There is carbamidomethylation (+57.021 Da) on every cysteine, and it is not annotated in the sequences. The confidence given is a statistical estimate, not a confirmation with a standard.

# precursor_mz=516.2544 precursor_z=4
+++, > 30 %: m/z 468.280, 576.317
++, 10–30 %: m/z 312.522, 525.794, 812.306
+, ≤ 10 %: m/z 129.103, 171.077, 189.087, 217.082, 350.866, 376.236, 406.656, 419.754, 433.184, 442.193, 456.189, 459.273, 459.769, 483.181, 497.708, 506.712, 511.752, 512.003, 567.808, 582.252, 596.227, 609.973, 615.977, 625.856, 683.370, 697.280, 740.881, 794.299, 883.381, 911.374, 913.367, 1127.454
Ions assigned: y6²⁺ (376.236), y7²⁺ (419.754), y8²⁺ (468.280), y8³⁺ (312.522), y9²⁺ (525.794), y9³⁺ (350.866), y10²⁺ (576.317), y11²⁺ (625.856), y12²⁺ (683.370), y13²⁺ (740.881), y16³⁺ (615.977), b2 (217.082), b4 (483.181), b5 (582.252), b6 (697.280), b7 (812.306), b7²⁺ (406.656), b8 (911.374), b8²⁺ (456.189), b9²⁺ (506.712), b10 (1127.454), y8-H2O²⁺ (459.273), y8-NH3²⁺ (459.769), y10-NH3²⁺ (567.808), b7-H2O (794.299), b9-H2O²⁺ (497.708), a2 (189.087), a8 (883.381), parent-H2O⁴⁺ (511.752), parent-NH3⁴⁺ (512.003)
Top hit: SEEHVDDVTDPSIHLRGR
Assignment confidence: high
Mods: none; Theoretical neutral mass: 2060.9875 Da; Mass error: +0.5 ppm; Bond coverage: 10 of 17; Measured neutral mass: 2060.988 Da; Order not shown by the fragments: S1-E2, E3-H4, I13-R18

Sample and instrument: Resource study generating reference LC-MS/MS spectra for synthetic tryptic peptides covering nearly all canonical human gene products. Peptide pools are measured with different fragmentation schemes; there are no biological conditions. Sample details: run type: standard. Acquired with HCD fragmentation. Origin: chemical peptide synthesis.